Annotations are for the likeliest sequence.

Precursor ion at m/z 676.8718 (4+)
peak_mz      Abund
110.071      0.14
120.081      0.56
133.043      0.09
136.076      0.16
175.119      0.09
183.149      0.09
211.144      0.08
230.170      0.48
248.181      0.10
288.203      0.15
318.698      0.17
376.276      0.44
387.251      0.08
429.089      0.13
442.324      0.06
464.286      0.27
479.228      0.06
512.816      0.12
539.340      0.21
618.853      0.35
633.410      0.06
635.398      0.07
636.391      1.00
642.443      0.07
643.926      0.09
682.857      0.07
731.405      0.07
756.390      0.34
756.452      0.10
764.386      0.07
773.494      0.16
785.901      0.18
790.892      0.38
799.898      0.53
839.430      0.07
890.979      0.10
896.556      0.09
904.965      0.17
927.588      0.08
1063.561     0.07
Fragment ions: 376.276 -> y1 | 539.340 -> y2 | 636.391 -> y3 | 318.698 -> y3^2 | 773.494 -> b3 | 387.251 -> b3^2 | 464.286 -> b5^2 | 512.816 -> b6^2 | 618.853 -> b8^2 | 756.390 -> b10^2 | 799.898 -> b11^2 | 904.965 -> b13^2 | 790.892 -> b11-18^2 | 183.149 -> internal PL-28 | 211.144 -> internal PL | 120.081 -> Imm-F | 133.043 -> Imm-C(cam) | 136.076 -> Imm-Y | 230.170 -> intact tag
Suggested sequence: [TMT6plex]-K[TMT6plex]GEPGPPDC[Carbamidomethyl]DSPLFLPYK[TMT6plex] [high]
PTMs: a TMT 6/10/11-plex tag on the N-terminus, a TMT 6/10/11-plex tag on K1, carbamidomethylation on C9 and a TMT 6/10/11-plex tag on K18
Chemical formula: C116[13C]12H197N24[15N]3O34S
Cleavages seen: 10 of 17
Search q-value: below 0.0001
Order taken from the database: K1-E3, P4-G5, P7-D8, C9-D10, P12-L13, F14-L15

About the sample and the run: Derived from Rattus norvegicus. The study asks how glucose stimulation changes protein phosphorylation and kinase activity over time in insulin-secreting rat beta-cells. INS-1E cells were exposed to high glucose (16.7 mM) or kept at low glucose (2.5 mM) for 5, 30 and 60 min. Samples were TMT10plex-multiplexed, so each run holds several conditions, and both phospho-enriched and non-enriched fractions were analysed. The sample: strain: INS-1E; material: cell lysate; medium: Krebs-Ringer bicarbonate HEPES buffer; multiplexed conditions: high glucose 16.7 mM and low glucose 2.5 mM at 5, 30 and 60 min. The digestion used trypsin. Instrument of acquisition: LTQ Orbitrap Elite.